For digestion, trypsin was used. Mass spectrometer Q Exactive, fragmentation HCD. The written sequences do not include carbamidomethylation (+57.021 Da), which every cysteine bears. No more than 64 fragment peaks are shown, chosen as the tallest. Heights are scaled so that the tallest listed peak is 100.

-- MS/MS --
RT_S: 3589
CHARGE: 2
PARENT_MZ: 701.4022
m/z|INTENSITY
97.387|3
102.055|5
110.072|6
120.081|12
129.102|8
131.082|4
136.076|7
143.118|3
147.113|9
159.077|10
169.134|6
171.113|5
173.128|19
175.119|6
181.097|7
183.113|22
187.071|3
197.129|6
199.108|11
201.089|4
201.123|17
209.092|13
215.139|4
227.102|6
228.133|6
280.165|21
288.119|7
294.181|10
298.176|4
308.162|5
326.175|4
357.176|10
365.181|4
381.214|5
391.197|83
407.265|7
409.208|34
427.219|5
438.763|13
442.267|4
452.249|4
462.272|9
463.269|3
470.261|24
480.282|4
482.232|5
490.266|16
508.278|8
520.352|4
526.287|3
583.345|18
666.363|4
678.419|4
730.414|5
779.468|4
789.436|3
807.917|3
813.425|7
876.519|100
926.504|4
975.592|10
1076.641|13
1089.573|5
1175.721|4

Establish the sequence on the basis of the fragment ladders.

The precursor, m/z 701.4022 with charge state 2+, has neutral mass 1400.790 Da.

y ladder, read from the C-terminal end, beginning with water plus a proton (19.018):
y1 147.113: +128.095 = K
y2 294.181: +147.068 = F
y3 407.265: +113.084 = L/I
y4 520.352: +113.087 = L/I
y6 678.419: +158.067 = a gap that could be A + S, or G + T
y7 779.468: +101.049 = T
y8 876.519: +97.051 = P
y9 975.592: +99.073 = V
y10 1076.641: +101.049 = T
Last y ion to MH+: 325.16 = an unread stretch

b ions in order from the N-terminus, measured from a proton (1.007):
b2 227.102: +226.095 = a gap that could be E + P
b3 326.175: +99.073 = V
b4 427.219: +101.044 = T
b5 526.287: +99.068 = V

Reading, N- to C-terminus: <226.095>VTVPT<158.067>LLFK (unresolved stretches are given as masses). Leu and Ile weigh the same, so both are written L.

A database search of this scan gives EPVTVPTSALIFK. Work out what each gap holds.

- EP: calculated 226.095, observed 226.095
- SA: calculated 158.069, observed 158.067
Total: 1400.792 Da calculated, 1400.790 Da from the precursor.

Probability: 0.99
Peak identities: 102.055 -> a1+ | 120.081 -> imm. F | 129.102 -> y1-H2O+ | 131.082 -> internal SA-CO | 147.113 -> y1+ | 159.077 -> internal SA | 169.134 -> internal PV-CO | 173.128 -> internal VT-CO | 183.113 -> internal VT-H2O | 197.129 -> internal PV | 199.108 -> a2+ | 201.123 -> internal VT | 209.092 -> b2-H2O+ | 227.102 -> b2+ | 294.181 -> y2+ | 298.176 -> a3+ | 308.162 -> b3-H2O+ | 326.175 -> b3+ | 357.176 -> internal PTSA | 407.265 -> y3+ | 409.208 -> b4-H2O+ | 427.219 -> b4+ | 438.763 -> y8++ | 470.261 -> internal PTSAL | 508.278 -> b5-H2O+ | 520.352 -> y4+ | 526.287 -> b5+ | 583.345 -> internal PTSALI | 678.419 -> y6+ | 779.468 -> y7+ | 876.519 -> y8+ | 975.592 -> y9+ | 1076.641 -> y10+